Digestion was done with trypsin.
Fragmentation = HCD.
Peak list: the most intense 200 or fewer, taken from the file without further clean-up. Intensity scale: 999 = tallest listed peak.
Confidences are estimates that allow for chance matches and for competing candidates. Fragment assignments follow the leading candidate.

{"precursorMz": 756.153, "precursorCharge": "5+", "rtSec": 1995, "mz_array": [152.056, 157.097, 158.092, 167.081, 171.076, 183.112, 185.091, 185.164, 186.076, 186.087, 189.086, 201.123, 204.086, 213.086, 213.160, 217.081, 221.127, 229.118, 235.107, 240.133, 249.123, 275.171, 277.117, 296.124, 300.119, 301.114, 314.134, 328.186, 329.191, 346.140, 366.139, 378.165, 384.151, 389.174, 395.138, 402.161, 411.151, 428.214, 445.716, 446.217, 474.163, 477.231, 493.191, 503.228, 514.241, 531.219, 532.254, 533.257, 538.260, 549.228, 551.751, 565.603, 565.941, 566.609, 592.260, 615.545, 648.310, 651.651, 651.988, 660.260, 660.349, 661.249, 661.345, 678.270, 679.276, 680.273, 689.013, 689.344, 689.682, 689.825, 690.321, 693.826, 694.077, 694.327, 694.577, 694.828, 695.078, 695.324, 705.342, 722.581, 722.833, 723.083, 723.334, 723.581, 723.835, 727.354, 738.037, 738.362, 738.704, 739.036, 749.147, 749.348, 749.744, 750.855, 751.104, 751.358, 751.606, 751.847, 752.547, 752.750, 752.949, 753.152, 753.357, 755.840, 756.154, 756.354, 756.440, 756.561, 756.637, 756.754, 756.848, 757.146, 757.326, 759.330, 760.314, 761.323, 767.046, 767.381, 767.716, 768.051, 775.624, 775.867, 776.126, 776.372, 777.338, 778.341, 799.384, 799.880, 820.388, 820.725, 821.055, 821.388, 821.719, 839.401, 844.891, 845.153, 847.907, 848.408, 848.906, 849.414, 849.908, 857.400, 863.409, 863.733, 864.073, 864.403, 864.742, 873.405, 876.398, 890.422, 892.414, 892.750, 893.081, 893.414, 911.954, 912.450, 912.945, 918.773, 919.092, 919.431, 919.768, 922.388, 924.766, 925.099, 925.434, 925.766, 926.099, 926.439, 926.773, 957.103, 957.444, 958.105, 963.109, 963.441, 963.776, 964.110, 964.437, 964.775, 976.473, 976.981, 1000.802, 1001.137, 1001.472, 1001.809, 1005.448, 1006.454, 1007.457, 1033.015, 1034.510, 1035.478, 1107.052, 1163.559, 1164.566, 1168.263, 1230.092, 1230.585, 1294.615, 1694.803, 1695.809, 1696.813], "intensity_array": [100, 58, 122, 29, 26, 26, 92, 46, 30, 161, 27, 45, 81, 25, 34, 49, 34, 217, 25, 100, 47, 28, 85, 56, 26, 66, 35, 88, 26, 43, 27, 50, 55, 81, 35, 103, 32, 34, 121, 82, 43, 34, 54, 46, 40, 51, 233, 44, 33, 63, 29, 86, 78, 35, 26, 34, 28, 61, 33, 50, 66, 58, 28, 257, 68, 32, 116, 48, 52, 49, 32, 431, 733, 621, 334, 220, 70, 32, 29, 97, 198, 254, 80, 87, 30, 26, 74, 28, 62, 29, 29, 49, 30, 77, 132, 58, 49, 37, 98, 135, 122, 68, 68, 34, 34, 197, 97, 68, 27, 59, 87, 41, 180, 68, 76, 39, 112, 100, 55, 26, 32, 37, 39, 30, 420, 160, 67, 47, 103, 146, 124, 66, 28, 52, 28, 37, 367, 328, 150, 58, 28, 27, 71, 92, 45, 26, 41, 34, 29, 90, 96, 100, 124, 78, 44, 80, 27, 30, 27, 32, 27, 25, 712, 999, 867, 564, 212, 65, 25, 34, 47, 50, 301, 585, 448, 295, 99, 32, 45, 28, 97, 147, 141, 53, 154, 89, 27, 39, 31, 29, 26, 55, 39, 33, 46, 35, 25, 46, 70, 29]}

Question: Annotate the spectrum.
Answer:
275.17 → y3 +GAK
532.25 → y5 +PC(cam)
660.35 → y6 +K
750.86 → y13++
799.38 → y14++ +P
1694.80 → y15 +P
847.91 → y15++
565.60 → y15+++
911.95 → y16++ +K
976.47 → y17++ +E
1033.02 → y18++ +L
689.01 → y18+++
738.04 → y19+++ +F
767.05 → y20+++ +S
1230.09 → y21++ +C(cam)
820.39 → y21+++
863.41 → y22+++ +E
892.41 → y23+++ +S
924.77 → y24+++ +P
963.11 → y25+++ +D
1000.80 → y26+++ +L
186.09 → b2 +NA
301.11 → b3 +D
402.16 → b4 +T
549.23 → b5 +F
678.27 → b6 +E
777.34 → b7 +V
890.42 → b8 +L
1005.45 → b9 +D
201.12 → y2-NH3
384.15 → b4-H2O
531.22 → b5-H2O
660.26 → b6-H2O
661.25 → b6-NH3
759.33 → b7-H2O
760.31 → b7-NH3
158.09 → a2
749.35 → a7
752.55 → parent-H2O^5
752.75 → parent-NH3^5
756.15 → parent^5
157.10 → internal-PS-CO
167.08 → internal-PS-H2O
185.09 → internal-PS
185.16 → internal-VL-CO
189.09 → internal-DT-CO
213.09 → internal-DP
213.16 → internal-VL
217.08 → internal-DT
221.13 → internal-TF-CO
229.12 → internal-EV
235.11 → internal-SF
249.12 → internal-TF
277.12 → internal-FE
296.12 → internal-PSE-H2O
300.12 → internal-DPS
314.13 → internal-PSE
328.19 → internal-VLD
378.17 → internal-TFE
395.14 → internal-C(cam)SF
474.16 → internal-PSEC(cam)
477.23 → internal-TFEV
493.19 → internal-DTFE
538.26 → internal-PPSQQ
329.19 → internal-VLD 13C
533.26 → y5 13C
565.94 → y15+++ 13C
679.28 → b6 13C
680.27 → b6 13C2
689.34 → y18+++ 13C
689.68 → y18+++ 13C2
751.36 → y13++ 13C
752.95 → parent-NH3^5 13C
753.15 → parent-NH3^5 13C2
753.36 → parent-NH3^5 13C3
761.32 → b7-NH3 13C
767.38 → y20+++ 13C
767.72 → y20+++ 13C2
768.05 → y20+++ 13C3
778.34 → b7 13C
799.88 → y14++ 13C
820.73 → y21+++ 13C
821.06 → y21+++ 13C2
821.39 → y21+++ 13C3
848.41 → y15++ 13C
848.91 → y15++ 13C2
849.41 → y15++ 13C3
892.75 → y23+++ 13C
893.08 → y23+++ 13C2
893.41 → y23+++ 13C3
912.45 → y16++ 13C
912.95 → y16++ 13C2
925.10 → y24+++ 13C
925.43 → y24+++ 13C2
925.77 → y24+++ 13C3
963.44 → y25+++ 13C
963.78 → y25+++ 13C2
964.11 → y25+++ 13C3
976.98 → y17++ 13C
1001.14 → y26+++ 13C
1001.47 → y26+++ 13C2
1001.81 → y26+++ 13C3
1006.45 → b9 13C
1007.46 → b9 13C2
1230.59 → y21++ 13C
1695.81 → y15 13C
1696.81 → y15 13C2

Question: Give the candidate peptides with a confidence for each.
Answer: NADTFEVLDPSEC(cam)SFLEKPPSQQSC(cam)HLKPC(cam)GAK
Certainty: 0.99
Also possible: nothing close

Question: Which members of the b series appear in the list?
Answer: b2, b3, b4, b5, b6, b7, b8 and b9.

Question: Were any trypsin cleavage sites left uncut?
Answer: No, none.

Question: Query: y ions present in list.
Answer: y3, y5, y6, y13, y14, y15, y16, y17, y18, y19, y20, y21, y22, y23, y24, y25 and y26.